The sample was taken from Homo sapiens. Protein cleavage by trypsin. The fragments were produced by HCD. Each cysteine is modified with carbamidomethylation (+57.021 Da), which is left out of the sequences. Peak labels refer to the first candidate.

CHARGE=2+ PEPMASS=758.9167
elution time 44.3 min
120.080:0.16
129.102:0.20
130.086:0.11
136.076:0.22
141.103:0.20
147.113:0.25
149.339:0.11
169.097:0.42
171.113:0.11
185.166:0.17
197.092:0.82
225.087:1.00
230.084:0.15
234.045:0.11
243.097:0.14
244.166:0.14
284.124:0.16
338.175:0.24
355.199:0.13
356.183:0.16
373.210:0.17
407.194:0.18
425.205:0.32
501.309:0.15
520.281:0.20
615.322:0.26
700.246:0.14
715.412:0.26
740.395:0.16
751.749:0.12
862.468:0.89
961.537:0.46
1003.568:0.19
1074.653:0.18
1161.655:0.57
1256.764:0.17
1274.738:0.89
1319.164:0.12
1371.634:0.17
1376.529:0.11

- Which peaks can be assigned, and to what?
  m/z 225.087: b2-H2O
m/z 1274.738: y11
m/z 862.468: y7
m/z 1161.655: y10
m/z 961.537: y8
m/z 425.205: b4-H2O
m/z 147.113: y1
m/z 338.175: b3-H2O
m/z 129.102: y1-H2O
m/z 373.210: y3
m/z 356.183: b3
m/z 120.080: imm F
m/z 501.309: y4
m/z 243.097: b2
m/z 355.199: y3-H2O
m/z 130.086: y1-NH3

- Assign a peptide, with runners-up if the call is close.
  - (ac)-AELSLVFVDKPEK - 99%

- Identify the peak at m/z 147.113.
  The peak at m/z 147.113 is y1: the last residue (K), charge 1+.

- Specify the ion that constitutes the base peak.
  You are looking at b2-H2O at m/z 225.087, which corresponds to the first 2 residues (AE), charge 1+ after loss of water.

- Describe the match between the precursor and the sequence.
  m/z calculated: 758.9165. Resulting error: +0.3 ppm.

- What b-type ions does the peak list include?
  b2 and b3.